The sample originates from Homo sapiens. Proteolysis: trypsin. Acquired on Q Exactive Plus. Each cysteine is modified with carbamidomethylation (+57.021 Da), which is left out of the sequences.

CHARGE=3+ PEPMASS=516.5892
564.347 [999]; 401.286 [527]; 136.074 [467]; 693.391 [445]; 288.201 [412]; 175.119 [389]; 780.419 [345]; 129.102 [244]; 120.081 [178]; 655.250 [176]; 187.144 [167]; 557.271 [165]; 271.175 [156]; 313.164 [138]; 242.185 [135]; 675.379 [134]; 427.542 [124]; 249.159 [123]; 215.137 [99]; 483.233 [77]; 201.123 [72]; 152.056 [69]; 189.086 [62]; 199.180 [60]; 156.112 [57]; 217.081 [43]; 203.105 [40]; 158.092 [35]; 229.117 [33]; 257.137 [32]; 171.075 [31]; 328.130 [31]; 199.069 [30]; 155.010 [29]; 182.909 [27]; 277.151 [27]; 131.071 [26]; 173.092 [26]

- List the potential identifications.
  LKS[Phospho]MDLSEYIIR
Estimated probability: 0.99

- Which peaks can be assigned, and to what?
  564.35: y4, 401.29: y3, 136.07: Imm-Y, 693.39: y5, 288.20: y2, 175.12: y1, 780.42: y6, 655.25: b5, 557.27: b5-H3PO4, 271.18: y2-NH3, 242.19: b2, 675.38: y5-H2O, 201.12: internal LS, 189.09: internal SE-CO, 217.08: internal SE, 158.09: y1-NH3, 229.12: internal DL, 328.13: b5++, 199.07: internal SE-H2O

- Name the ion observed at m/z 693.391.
  At m/z 693.391 the ion is y5, which denotes the last 5 residues (EYIIR), charge 1+.